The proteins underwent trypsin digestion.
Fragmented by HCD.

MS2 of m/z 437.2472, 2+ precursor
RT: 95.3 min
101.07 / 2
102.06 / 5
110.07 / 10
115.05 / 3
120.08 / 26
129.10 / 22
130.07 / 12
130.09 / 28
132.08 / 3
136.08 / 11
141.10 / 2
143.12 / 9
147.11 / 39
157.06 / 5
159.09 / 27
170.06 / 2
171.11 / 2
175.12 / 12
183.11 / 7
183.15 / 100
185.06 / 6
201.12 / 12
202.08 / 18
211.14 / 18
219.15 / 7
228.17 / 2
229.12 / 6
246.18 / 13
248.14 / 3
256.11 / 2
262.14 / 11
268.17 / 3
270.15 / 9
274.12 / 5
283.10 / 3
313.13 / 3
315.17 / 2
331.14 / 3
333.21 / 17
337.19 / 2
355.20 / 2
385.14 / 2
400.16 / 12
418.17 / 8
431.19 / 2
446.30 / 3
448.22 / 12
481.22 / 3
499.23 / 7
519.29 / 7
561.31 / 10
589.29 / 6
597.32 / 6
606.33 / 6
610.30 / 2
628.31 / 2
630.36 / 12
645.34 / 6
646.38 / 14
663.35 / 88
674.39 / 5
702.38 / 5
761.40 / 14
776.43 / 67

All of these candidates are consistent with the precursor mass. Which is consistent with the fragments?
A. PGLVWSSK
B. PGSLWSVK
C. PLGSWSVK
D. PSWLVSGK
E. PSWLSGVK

C, namely PLGSWSVK. A count of matched b and y ions gives 4 for A, 7 for B, 11 for C, 2 for D and 4 for E.

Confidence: almost certain
Assigned peaks:
a2 183.15
y6 663.35
y7 776.43
y1 147.11
y1-NH3 130.09
W immonium 159.09
y1-H2O 129.10
b2 211.14
y3 333.21
y2 246.18
int. LG-CO 143.12
int. GSWS 418.17
y4 519.29
y6-H2O 645.34
y5 606.33
int. SW 274.12
int. GSW 331.14
b3 268.17
int. GSW-H2O 313.13
y2-H2O 228.17
b4-H2O 337.19
int. LG 171.11
b6 628.31
b4 355.20
b6-H2O 610.30
int. SW-H2O 256.11